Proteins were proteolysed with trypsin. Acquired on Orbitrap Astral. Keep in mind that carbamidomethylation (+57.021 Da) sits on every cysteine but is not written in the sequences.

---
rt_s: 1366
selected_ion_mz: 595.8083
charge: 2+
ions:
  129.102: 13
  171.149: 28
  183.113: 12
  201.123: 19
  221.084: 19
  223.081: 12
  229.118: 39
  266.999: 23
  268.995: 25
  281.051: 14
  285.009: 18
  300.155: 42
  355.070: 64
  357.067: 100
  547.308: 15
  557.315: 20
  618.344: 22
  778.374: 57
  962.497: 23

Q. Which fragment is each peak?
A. 547.308 -> y5 | 618.344 -> y6 | 778.374 -> y7 | 962.497 -> y9 | 229.118 -> b2 | 300.155 -> b3 | 129.102 -> y1-H2O | 201.123 -> a2

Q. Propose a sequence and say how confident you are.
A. LDALCAELSAK
ID confidence: 0.99

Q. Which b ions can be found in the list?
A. b2 and b3.

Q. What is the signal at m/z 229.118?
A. That's b2 at m/z 229.118, in other words the first 2 residues (LD), charge 1+.

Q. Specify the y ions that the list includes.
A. y5, y6, y7 and y9.

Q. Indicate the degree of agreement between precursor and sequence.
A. The calculated m/z equals 595.8079; accordingly, the error equals +0.6 ppm.